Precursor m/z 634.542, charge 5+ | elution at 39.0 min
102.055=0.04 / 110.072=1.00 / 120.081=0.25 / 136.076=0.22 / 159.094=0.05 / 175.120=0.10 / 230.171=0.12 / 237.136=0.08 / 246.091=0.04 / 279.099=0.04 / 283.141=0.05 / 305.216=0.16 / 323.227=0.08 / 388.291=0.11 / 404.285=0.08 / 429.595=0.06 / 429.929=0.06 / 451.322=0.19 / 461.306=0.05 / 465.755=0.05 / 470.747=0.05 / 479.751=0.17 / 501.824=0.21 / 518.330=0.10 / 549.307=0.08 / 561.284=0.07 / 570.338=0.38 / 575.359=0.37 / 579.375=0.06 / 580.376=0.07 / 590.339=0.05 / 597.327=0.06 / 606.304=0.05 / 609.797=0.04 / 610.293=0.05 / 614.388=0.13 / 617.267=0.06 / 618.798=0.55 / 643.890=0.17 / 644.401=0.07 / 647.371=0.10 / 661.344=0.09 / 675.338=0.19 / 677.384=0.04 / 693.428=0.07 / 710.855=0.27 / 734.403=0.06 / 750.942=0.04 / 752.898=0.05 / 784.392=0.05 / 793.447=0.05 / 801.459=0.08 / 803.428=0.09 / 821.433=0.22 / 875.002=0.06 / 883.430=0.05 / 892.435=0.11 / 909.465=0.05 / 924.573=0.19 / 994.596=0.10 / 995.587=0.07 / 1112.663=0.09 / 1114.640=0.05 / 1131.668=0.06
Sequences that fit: {"[TMTpro]-VNESSHYDLAFTDVHFK[TMTpro]PGQIR": "very high, 99%"}
Chemical formula: C131[13C]14H220N34[15N]4O41
Calculated monoisotopic mass: 3167.6649 Da
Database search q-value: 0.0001
Protein: Tripeptidyl-peptidase 2 (Tpp2, Q64514)
Location: 639-660
Measured neutral mass: 3167.674 Da
Peak annotations: 110.072 [imm H] | 618.798 [b8^2] | 570.338 [y5] | 575.359 [y7^2] | 710.855 [b10^2] | 120.081 [imm F] | 136.076 [imm Y] | 821.433 [b5] | 501.824 [y6^2] | 675.338 [b9^2] | 643.890 [y8^2] | 479.751 [b6^2] | 305.216 [whole tag] | 892.435 [b13^2] | 647.371 [b3] | 175.120 [y1] | 518.330 [b2] | 803.428 [b5-H2O] | 404.285 [b1] | 237.136 [internal-VH] | 801.459 [y11^2] | 561.284 [b7^2] | 693.428 [y9^2] | 580.376 [internal-FK[TMTpro]] | 734.403 [b4] | 429.929 [y8^3+i] | 875.002 [y12^2] | 429.595 [y8^3] | 283.141 [internal-PGQ] | 470.747 [b6-H2O^2] | 610.293 [b8-H2O^2+i] | 784.392 [b11^2] | 883.430 [b13-H2O^2] | 609.797 [b8-H2O^2] | 279.099 [internal-YD] | 102.055 [imm E] | 750.942 [y10^2]

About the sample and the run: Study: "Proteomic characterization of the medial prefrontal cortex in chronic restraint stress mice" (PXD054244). Sample origin: Mus musculus. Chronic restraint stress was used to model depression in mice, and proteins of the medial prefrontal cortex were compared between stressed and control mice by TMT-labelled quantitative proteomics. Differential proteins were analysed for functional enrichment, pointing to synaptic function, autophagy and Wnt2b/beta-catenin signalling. The digest was prepared with trypsin. Data were collected on Orbitrap Fusion Lumos.